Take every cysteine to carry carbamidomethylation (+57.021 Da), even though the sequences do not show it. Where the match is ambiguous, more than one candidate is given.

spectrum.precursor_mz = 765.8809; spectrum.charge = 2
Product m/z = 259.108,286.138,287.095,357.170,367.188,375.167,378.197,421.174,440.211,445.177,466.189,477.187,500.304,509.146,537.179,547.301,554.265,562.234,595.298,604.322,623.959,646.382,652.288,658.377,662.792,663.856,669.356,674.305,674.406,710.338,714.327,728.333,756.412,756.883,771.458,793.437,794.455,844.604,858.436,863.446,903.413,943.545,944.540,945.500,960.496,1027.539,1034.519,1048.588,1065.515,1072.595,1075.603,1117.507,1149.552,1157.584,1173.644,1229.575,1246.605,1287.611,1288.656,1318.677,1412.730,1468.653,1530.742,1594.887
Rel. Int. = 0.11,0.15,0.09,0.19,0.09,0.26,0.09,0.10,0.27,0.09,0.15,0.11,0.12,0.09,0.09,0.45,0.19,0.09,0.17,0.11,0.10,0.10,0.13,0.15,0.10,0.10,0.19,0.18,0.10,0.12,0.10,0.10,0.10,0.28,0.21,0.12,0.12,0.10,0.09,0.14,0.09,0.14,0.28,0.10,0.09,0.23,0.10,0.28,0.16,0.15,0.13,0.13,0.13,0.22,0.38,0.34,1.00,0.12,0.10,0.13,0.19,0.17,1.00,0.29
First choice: DKMESFFVGETLK
How sure: probable, 90%
Mods: none
Elemental formula: C69H107N15O22S
Calculated monoisotopic mass: 1529.7436 Da
Matched intensity: 22%
Cleavages seen: 6 of 12
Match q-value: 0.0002
Protein: Endoplasmic reticulum mannosyl-oligosaccharide 1,2-alpha-mannosidase (Man1b1, A2AJ15)
Taxon: Mus musculus
Neutral mass: 1529.747 Da
Order not shown by the fragments: D1-K2, S5-F6, G9-K13
Peak identities: b3 at 375.17, y5 at 547.30, y6 at 646.38, precursor-H2O++ at 756.88, y7 at 793.44, y9 at 1027.54, y11 at 1287.61, precursor at 1530.74

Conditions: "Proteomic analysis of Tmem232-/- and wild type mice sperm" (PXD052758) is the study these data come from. Sample source (organism): Mus musculus. Experimental condition: material: sperm from caudal epididymis; time: 8 weeks old; multiplexed genotypes: Tmem232 knockout and wild type. Enzyme used for proteolysis: trypsin. Measured on timsTOF Pro. Fragment m/z values are singly charged equivalents where a charge could be assigned, and as recorded otherwise.